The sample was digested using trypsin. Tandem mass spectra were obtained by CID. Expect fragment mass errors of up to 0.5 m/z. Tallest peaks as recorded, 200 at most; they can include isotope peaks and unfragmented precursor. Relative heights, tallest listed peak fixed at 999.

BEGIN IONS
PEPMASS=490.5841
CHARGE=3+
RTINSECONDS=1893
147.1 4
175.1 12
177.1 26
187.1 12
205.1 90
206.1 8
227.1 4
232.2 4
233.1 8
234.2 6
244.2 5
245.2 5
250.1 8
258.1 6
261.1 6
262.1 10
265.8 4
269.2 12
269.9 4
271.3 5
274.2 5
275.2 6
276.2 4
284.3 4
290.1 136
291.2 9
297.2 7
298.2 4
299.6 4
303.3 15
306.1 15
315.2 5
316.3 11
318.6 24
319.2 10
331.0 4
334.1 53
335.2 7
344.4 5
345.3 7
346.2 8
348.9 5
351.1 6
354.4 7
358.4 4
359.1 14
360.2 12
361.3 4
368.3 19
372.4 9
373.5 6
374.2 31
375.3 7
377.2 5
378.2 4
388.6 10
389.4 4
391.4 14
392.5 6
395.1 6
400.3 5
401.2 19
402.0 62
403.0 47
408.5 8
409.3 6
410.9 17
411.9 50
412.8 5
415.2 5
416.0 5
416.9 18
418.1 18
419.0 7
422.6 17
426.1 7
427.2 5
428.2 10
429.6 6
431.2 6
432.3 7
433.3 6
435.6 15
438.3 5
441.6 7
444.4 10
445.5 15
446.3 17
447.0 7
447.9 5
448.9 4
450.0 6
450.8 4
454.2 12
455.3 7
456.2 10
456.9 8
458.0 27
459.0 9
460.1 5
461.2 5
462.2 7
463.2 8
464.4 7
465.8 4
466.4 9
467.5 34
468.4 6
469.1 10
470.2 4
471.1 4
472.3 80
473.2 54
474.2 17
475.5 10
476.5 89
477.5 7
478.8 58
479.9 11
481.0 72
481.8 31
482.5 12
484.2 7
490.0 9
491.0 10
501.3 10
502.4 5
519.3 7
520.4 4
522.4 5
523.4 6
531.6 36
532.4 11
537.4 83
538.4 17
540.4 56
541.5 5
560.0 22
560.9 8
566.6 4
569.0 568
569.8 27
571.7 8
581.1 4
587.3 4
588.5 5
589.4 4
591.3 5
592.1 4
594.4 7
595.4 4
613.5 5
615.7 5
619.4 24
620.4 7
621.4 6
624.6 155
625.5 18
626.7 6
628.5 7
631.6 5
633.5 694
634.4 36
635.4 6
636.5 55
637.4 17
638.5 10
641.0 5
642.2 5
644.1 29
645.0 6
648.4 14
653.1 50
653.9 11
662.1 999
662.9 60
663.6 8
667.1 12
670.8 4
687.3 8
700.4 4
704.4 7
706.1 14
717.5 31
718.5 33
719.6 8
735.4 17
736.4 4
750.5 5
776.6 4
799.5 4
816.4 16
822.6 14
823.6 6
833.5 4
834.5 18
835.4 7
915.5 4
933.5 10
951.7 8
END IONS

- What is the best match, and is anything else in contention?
  #1 FGEGQESVVYAKR (confidence 99%)

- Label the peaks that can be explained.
  a2 = 177.1, b2 = 205.1, b3 = 334.1, y3 = 374.2, y3 isotope = 375.3, y7++ = 411.9, y8++ = 476.5, y4 = 537.4, y4 isotope = 538.4, y10++ = 569.0, y5-NH3 = 619.4, y5-NH3 isotope = 620.4, y11-H2O++ = 624.6, y11++ = 633.5, y5 = 636.5, y5 isotope = 637.4, y12++ = 662.1

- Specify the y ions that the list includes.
  y3, y4, y5, y7, y8, y10, y11 and y12.

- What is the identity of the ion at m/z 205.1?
  Peak at m/z 205.1, assigned b2: the first 2 residues (FG), charge 1+.

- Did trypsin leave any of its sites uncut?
  Yes, 1: after K12.